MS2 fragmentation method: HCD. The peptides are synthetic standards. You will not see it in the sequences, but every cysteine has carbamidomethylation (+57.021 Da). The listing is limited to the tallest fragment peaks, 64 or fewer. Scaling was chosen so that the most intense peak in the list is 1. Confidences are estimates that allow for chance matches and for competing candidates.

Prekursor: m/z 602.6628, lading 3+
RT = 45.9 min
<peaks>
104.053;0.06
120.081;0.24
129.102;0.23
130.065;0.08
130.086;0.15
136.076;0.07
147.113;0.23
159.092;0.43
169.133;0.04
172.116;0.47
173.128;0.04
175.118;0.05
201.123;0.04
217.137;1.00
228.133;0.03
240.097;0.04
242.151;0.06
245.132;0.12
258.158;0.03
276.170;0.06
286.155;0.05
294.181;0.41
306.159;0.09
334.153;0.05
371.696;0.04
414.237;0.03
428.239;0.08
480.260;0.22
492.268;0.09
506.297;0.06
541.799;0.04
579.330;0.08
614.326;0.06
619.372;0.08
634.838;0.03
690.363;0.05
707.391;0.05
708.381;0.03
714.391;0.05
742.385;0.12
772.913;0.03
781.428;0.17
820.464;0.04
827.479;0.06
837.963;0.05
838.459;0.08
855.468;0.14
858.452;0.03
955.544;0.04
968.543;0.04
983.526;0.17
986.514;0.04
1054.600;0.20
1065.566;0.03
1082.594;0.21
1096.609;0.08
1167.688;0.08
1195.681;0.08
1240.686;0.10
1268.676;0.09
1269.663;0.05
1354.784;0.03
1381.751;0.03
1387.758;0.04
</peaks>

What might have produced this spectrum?
MLSLREQQLQVWFK
Match probability: 99%
Alternatives: none in contention

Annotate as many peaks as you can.
immonium M (104.05), immonium F (120.08), y1-H2O (129.10), y1-NH3 (130.09), y1 (147.11), immonium W (159.09), internal LS-CO (173.13), internal LS (201.12), a2 (217.14), internal QV (228.13), internal QL (242.15), b2 (245.13), internal VW-CO (258.16), y2-H2O (276.17), internal VW (286.16), y2 (294.18), internal WF-CO (306.16), internal WF (334.15), y3 (480.26), y4 (579.33), b10^2 (614.33), y5-NH3 (690.36), y5 (707.39), y12-NH3^2 (772.91), y12^2 (781.43), y6 (820.46), y13^2 (837.96), y13^2 13C (838.46), b7 (858.45), b8 (986.51)

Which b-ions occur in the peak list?
b2, b7, b8 and b10.

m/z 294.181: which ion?
The peak at m/z 294.181 comes from y2, that is, the last 2 residues (FK), charge 1+.